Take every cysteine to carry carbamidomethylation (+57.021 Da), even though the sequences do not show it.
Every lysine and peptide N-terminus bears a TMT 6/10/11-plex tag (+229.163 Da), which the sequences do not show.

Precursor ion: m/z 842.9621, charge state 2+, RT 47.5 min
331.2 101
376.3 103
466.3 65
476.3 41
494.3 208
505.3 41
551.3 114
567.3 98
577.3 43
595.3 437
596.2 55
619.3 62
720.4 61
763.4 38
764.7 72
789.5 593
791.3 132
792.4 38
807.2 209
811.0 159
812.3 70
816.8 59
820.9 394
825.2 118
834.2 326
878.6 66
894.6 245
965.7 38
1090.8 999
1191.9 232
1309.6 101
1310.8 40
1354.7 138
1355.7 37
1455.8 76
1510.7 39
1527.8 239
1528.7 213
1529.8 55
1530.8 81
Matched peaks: b1 at 331.2, y1 at 376.3, a2 at 466.3, b2-H2O at 476.3, b2 at 494.3, y2 at 505.3, a3 at 567.3, b3-H2O at 577.3, b3 at 595.3, b3 isotope at 596.2, y3 at 619.3, y4 at 720.4, a5 at 763.4, y5-H2O at 789.5, b5 at 791.3, b5 isotope at 792.4, y5 at 807.2, precursor-H2O++ at 834.2, b6 at 878.6, y6 at 894.6, b7 at 965.7, y8 at 1090.8, y9 at 1191.9, b10 at 1309.6, b10 isotope at 1310.8, y10 at 1354.7, y10 isotope at 1355.7
Best candidate: TYTPVSSTNEK, 99%
PTMs: only the fixed ones; Calculated monoisotopic mass: 1683.9085 Da; Precursor mass error: +0.7 ppm; Share of listed intensity explained: 73%; Backbone bonds with an ion: 9 of 10; Protein: Alpha-2-macroglobulin (A2M, P01023); Residues: 654-664; Peptide ends: one end was not made by the enzyme; Residues whose order the peaks leave open: P4-V5

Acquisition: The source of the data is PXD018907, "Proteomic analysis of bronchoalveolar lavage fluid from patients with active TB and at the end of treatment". Organism(s): Homo sapiens. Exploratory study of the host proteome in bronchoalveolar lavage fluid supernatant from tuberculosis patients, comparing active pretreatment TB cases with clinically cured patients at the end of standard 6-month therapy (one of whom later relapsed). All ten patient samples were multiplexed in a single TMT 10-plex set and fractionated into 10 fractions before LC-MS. Recorded for this sample: material: bronchoalveolar lavage fluid supernatant; mixed groups: active TB pretreatment and end of treatment in one TMT set; extract: albumin and IgG depleted, C18 StageTip fractionated peptides; fraction: fraction 3. Digestion was done with trypsin. How were the spectra acquired? On Orbitrap Fusion Lumos, using CID. MS2 resolution: low (0.5 m/z tolerance).